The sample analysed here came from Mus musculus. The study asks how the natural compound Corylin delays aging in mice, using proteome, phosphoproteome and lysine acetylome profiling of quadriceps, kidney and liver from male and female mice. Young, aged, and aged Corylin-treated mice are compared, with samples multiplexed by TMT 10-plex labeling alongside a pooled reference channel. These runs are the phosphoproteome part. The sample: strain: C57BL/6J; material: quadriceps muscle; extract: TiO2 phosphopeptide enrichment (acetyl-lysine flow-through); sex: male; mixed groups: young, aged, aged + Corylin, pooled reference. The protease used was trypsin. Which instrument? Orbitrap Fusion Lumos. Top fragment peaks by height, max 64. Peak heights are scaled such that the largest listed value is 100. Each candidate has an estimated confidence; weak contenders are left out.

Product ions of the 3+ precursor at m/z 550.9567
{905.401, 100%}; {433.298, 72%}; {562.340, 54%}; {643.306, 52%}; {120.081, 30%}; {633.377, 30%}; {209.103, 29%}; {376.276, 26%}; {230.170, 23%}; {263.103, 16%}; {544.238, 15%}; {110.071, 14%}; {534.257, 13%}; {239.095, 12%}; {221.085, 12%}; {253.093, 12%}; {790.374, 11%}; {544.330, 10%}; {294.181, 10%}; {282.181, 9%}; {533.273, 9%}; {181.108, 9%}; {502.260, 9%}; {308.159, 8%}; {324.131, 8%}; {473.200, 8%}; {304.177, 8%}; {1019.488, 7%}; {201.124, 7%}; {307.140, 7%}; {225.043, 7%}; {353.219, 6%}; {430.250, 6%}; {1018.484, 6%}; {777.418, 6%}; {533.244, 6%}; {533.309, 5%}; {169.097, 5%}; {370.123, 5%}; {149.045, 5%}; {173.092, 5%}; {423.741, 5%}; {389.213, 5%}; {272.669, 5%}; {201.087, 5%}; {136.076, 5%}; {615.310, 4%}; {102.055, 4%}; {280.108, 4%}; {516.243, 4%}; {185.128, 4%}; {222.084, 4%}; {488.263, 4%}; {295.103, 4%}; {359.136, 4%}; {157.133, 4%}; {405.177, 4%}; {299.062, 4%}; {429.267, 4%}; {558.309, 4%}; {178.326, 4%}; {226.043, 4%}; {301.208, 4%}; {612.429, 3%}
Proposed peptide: (+229.16)-Y(+79.97)AVFDLAEGK(+229.16)
Assignment confidence: 0.99
Other candidates: nothing close
Modified residues: a TMT 6/10/11-plex tag on the N-terminus, phosphorylation on Y1 and a TMT 6/10/11-plex tag on K10 | Matched intensity: 64% | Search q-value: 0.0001 | From protein: Myomesin 2 (Myom2, Q14BI5) | Protein's organism: Mus musculus
Explained peaks: y1 376.276, y2 433.298, y3 562.340, y4 633.377, b1 473.200, b2 544.238, b3 643.306, b4 790.374, b5 905.401, b6 1018.484, y3-18 544.330, y3-18^2+ 272.669, a2 516.243, a3 615.310, internal LA-28 157.133, internal AE-28 173.092, internal LA 185.128, internal AE 201.087, internal FD 263.103, Imm-E 102.055, Imm-F 120.081, Imm-Y 136.076, cleaved tag 230.170, b6 isotope 1019.488